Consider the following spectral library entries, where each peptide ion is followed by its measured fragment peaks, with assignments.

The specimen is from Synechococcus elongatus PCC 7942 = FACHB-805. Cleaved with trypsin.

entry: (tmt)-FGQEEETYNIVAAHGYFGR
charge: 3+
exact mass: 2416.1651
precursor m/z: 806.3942
110.072:38% <imm H>,
112.087:9% <imm R-NH3>,
115.087:7%,
116.071:7%,
119.049:7%,
120.081:13% <imm F>,
136.076:100% <imm Y>,
158.093:15% <y1-NH3>,
169.134:10%,
175.119:75% <y1>,
195.088:6% <int HG>,
197.129:8%,
200.140:9% <int NI-CO>,
209.103:8% <int AH>,
211.721:14%,
211.730:11%,
213.087:10%,
217.134:13%,
228.134:7% <int NI>,
230.170:72% <tag ion>,
237.124:11% <int TY-CO>,
241.082:8% <int EE-H2O>,
245.129:8%,
248.181:13%,
259.093:9% <int EE>,
265.119:7% <int TY>,
271.177:7%,
273.120:6%,
278.114:19% <int YN>,
290.146:16%,
301.208:11%,
314.150:8%,
315.260:13%,
326.171:7%,
332.160:8%,
335.210:14%,
343.255:13%,
368.680:15% <y6²⁺>,
377.239:8% <b1>,
379.210:10% <y3>,
400.277:16%,
434.260:8% <b2>,
471.266:10%,
473.329:8%,
501.323:26%,
516.747:10%,
525.751:8%,
542.272:8% <y4>,
542.816:13%,
544.366:11%,
544.801:7%,
562.319:23% <b3>,
572.361:85%,
580.318:9%,
586.368:7%,
599.294:46% <y5>,
603.875:31%,
628.839:34%,
663.368:9% <a4>,
688.376:6%,
688.705:9%,
691.361:38% <b4>,
719.327:6% <y6-NH3>,
734.881:7%,
735.380:7%,
736.352:25% <y6>,
792.413:9% <a5>,
813.494:17%,
816.481:12%,
820.404:38% <b5>,
878.427:62% <y8>,
884.456:7%,
884.796:13%,
885.511:7%,
903.515:8%,
921.453:10% <a6>,
922.476:7%,
928.521:8%,
949.447:52% <b6>,
977.496:55% <y9>,
984.036:11%,
987.479:9%,
1002.537:8%,
1006.463:8%,
1015.037:7%,
1017.557:8%,
1022.495:7% <a7>,
1023.549:16%,
1032.484:34% <b7-H2O>,
1050.494:42% <b7>,
1059.562:6%,
1088.597:7%,
1090.579:14% <y10>,
1095.084:6%,
1204.626:17% <y11>,
1213.559:12% <b8>,
1239.647:7%,
1327.600:34% <b9>,
1367.685:7% <y12>,
1457.730:7%
Estimated probability: 0.99

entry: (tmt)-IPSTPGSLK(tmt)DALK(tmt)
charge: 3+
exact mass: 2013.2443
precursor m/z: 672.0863
110.072:8%,
115.087:1%,
120.081:4%,
136.076:4%,
155.082:2% <int PG>,
155.126:3%,
157.134:1%,
158.093:2%,
159.133:3%,
167.082:3% <int PS-H2O>,
171.113:1%,
173.150:5%,
175.119:6%,
175.156:2%,
176.160:6%,
183.149:1%,
185.092:2% <int PS>,
186.153:2%,
188.160:4%,
227.123:3%,
229.167:4%,
229.187:2%,
230.170:100% <tag ion>,
244.150:1%,
245.182:2% <y2²⁺>,
247.197:2%,
248.181:22%,
268.129:5% <int PST-H2O>,
273.213:3%,
286.140:2% <int PST>,
314.256:2%,
315.260:46% <a1>,
342.251:1%,
343.254:50% <b1>,
345.197:16%,
359.210:2%,
368.161:1%,
376.276:11% <y1>,
403.198:2%,
436.218:2%,
448.242:4%,
459.298:3%,
473.329:6%,
476.238:6%,
489.361:4% <y2>,
515.341:2%,
515.840:3%,
527.340:2% <b3>,
550.859:1%,
551.360:5%,
559.275:4%,
560.398:14% <y3>,
571.362:1%,
573.388:2% <y6²⁺>,
577.287:1%,
587.270:5%,
600.391:2% <a4>,
610.378:1% <b4-H2O>,
614.877:2%,
628.386:3% <b4>,
645.414:2% <y8²⁺>,
657.415:3% <y4-H2O>,
662.371:1%,
675.425:6% <y4>,
676.050:3%,
693.440:2%,
693.940:26% <y9²⁺>,
723.717:2%,
727.934:5% <b10²⁺>,
735.458:2% <y10-H2O²⁺>,
739.404:2%,
744.464:5% <y10²⁺>,
757.445:4%,
759.448:1%,
761.439:1%,
787.979:6% <y11²⁺>,
814.496:3%,
827.495:4% <y12-H2O²⁺>,
836.004:6%,
836.506:61% <y12²⁺>,
874.556:2%,
893.049:2%,
928.568:14%,
930.571:5%,
997.589:2%,
1032.682:2% <y5>,
1112.617:7%,
1183.653:1%,
1228.748:5%,
1232.762:2%,
1289.821:1% <y8>,
1296.740:3%,
1329.800:1%,
1355.762:1%,
1386.874:6% <y9>,
1416.827:2%,
1499.865:1%,
1513.879:12%,
1517.887:6%,
1698.000:3%
Estimated probability: 0.99

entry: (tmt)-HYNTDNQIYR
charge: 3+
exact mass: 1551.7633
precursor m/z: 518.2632
110.072:2% <imm H>,
112.088:1% <imm R-NH3>,
115.087:1%,
136.076:36% <imm Y>,
153.066:1%,
155.126:1%,
157.109:1% <y1-H2O>,
158.093:3% <y1-NH3>,
158.136:2%,
159.998:3%,
170.121:4%,
173.150:5%,
175.119:13% <y1>,
175.156:3%,
176.160:4%,
177.099:1%,
178.103:2%,
184.118:3% <b1²⁺>,
186.153:2%,
188.160:2%,
190.112:4%,
206.093:2%,
212.523:6%,
212.532:7%,
214.103:2%,
214.141:2%,
226.082:2%,
229.167:1%,
230.170:100% <tag ion>,
233.092:1%,
243.109:2%,
243.166:2%,
245.181:9%,
246.166:1%,
247.177:1%,
247.197:48%,
248.181:66%,
251.653:1%,
256.113:5%,
263.192:6%,
265.650:2% <b2²⁺>,
270.164:1%,
271.124:2%,
271.160:5%,
273.176:3%,
273.212:2%,
277.118:2%,
278.114:1%,
278.150:1%,
287.193:1%,
300.161:5%,
302.430:1%,
308.674:3%,
313.114:1%,
320.152:6%,
322.671:8% <b3²⁺>,
338.182:14% <y2>,
339.234:7% <a1>,
342.687:1%,
343.255:1%,
345.198:2%,
360.244:27%,
364.190:2% <b4-H2O²⁺>,
366.226:2%,
367.229:31% <b1>,
376.276:1%,
385.226:74%,
385.265:46%,
386.297:2%,
400.229:1%,
418.287:1%,
419.246:4%,
422.195:1% <b5-NH3²⁺>,
430.709:1% <b5²⁺>,
434.239:1% <y3-NH3>,
443.236:2%,
451.268:6% <y3>,
475.344:2%,
478.723:1% <b6-H2O²⁺>,
486.277:26%,
486.770:5%,
500.292:2%,
500.323:1%,
502.298:2% <a2>,
529.320:2%,
530.293:7% <b2>,
562.299:4% <y4-NH3>,
579.326:3% <y4>,
643.362:1%,
644.336:4% <b3>,
659.316:1%,
676.342:3% <y5-NH3>,
693.368:8% <y5>,
714.395:1%,
791.372:2% <y6-NH3>,
808.392:4% <y6>,
814.419:1%,
817.429:3%,
860.412:2% <b5>,
909.445:2% <y7>
Estimated probability: 0.99